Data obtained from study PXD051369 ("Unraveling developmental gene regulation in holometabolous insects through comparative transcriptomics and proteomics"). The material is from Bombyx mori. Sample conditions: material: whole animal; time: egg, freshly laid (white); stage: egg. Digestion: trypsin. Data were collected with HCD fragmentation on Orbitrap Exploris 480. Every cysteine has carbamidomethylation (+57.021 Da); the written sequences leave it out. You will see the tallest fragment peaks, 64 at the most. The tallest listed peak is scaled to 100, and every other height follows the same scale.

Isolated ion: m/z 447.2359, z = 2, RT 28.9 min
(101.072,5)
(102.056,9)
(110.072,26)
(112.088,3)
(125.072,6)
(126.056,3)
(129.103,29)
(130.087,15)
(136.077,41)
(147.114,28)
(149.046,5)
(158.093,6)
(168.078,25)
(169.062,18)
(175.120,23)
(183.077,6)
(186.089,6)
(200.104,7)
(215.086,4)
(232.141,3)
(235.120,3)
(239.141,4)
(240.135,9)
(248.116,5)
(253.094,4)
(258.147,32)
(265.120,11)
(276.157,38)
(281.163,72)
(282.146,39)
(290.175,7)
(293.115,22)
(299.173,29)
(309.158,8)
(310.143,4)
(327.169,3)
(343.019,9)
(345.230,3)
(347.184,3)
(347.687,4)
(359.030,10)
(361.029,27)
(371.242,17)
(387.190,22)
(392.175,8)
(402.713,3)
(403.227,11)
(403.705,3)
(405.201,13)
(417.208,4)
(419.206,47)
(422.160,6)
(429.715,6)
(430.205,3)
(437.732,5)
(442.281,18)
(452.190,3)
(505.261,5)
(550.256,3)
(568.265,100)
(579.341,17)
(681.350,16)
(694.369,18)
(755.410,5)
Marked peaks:
* 175.120 = y1
* 371.242 = y3
* 442.281 = y4
* 579.341 = y5
* 290.175 = y5^2+
* 694.369 = y6
* 347.687 = y6^2+
* 200.104 = b2
* 452.190 = b4
* 158.093 = y1-NH3
* 402.713 = y7-H2O^2+
* 183.077 = b2-NH3
* 101.072 = imm. Q
* 110.072 = imm. H
* 112.088 = imm. R-NH3
Call: AQDHAPVR 98%
PTMs: none
Precursor mass error: +6.4 ppm
Matched intensity: 17%
Species: Bombyx mori
Precursor neutral mass: 892.457 Da
Peptide ends: one end was not made by the enzyme
Order not shown by the fragments: A1-Q2, P6-V7